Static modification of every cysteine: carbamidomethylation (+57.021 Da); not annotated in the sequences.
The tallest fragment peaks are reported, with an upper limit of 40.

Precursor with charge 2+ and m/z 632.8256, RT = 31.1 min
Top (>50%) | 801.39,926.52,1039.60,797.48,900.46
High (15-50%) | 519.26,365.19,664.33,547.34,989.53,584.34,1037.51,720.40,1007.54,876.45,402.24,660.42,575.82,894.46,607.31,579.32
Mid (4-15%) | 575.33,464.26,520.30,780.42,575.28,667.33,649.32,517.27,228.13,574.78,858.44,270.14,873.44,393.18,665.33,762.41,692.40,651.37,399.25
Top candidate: VQHVHFDGLGR
Certainty: 0.99
Mods: none
Calculated mass: 1263.6473 Da
Share of listed intensity explained: 37%
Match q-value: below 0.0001
Matched peaks: {"228.13": "b2", "365.19": "b3", "402.24": "y4", "464.26": "b4", "517.27": "y5", "519.26": "y9 2+", "664.33": "y6", "801.39": "y7", "900.46": "y8", "1037.51": "y9"}

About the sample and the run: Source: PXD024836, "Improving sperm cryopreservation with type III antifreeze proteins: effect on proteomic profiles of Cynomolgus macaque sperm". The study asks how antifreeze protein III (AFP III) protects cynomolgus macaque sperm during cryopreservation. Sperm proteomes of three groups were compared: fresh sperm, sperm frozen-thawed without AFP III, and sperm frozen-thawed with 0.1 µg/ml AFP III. Recorded for this sample: organism: Macaca fascicularis; material: sperm. Protease used: trypsin. Mass spectrometer used: timsTOF Pro.